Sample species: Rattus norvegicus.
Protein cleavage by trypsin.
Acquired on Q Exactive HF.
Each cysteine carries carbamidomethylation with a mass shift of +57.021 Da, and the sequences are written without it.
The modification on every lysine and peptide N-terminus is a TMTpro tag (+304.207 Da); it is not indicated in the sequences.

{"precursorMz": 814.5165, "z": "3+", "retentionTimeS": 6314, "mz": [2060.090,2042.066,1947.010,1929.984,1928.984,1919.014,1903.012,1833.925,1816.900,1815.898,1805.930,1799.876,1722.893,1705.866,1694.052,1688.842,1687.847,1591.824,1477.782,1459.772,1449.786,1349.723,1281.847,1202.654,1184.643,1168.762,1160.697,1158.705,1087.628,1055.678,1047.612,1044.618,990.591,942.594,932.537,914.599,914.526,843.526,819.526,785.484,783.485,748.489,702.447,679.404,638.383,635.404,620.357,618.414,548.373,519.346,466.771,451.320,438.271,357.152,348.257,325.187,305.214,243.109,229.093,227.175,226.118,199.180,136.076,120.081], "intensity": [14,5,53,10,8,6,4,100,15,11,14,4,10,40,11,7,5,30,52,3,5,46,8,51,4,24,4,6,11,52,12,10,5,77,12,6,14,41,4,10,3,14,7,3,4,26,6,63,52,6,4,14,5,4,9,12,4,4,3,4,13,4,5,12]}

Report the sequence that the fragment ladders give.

Taking the precursor at m/z 814.5165 with its charge of 3+, we get a neutral mass of 2440.528 Da.

The y series is read from the C-terminus and starts from water plus a proton (19.018):
y1 451.320: +432.302 = K(+304.21)
y2 548.373: +97.053 = P
y3 635.404: +87.031 = S
y4 748.489: +113.085 = L/I
y5 819.526: +71.037 = A
y7 990.591: +171.065 = a gap that could be G + N
y8 1047.612: +57.021 = G
y9 1160.697: +113.085 = L/I
Between the last y ion and the whole peptide (MH+): 1280.84 = an unread stretch

b ladder (N-terminus first), start = proton (1.007):
b2 519.346: +518.339 = a gap that could be L/I + T, after taking off the terminal +304.21
b3 618.414: +99.068 = V
b5 843.526: +225.112 = a gap that could be P + Q
b6 942.594: +99.068 = V
b7 1055.678: +113.084 = L/I
b8 1168.762: +113.084 = L/I
b9 1281.847: +113.085 = L/I
b? 1694.052: +412.205 = an unread stretch

From these steps alone: [gap 518.339]V[gap 225.112]VLLLLG[gap 171.065]ALSPK. L is written for L/I.

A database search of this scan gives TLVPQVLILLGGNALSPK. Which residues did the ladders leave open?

The gap of 518.339 is [TMTpro]-TL, calculated 518.339.
The gap of 225.112 is PQ, calculated 225.111.
The gap of 171.065 is GN, calculated 171.064.
The peptide's calculated mass is 2440.528 Da.

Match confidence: secure, 99%
Peaks accounted for:
ion	m/z
internal GGN	229.093
internal GNA	243.109
cleaved tag	305.214
internal VPQ	325.187
internal LVPQ	438.271
y1	451.320
b2	519.346
y2	548.373
b3	618.414
y3	635.404
y4	748.489
y5	819.526
b5	843.526
a6	914.599
b6	942.594
y7	990.591
y8	1047.612
b7	1055.678
y9	1160.697
b8	1168.762
b9	1281.847
b14	1694.052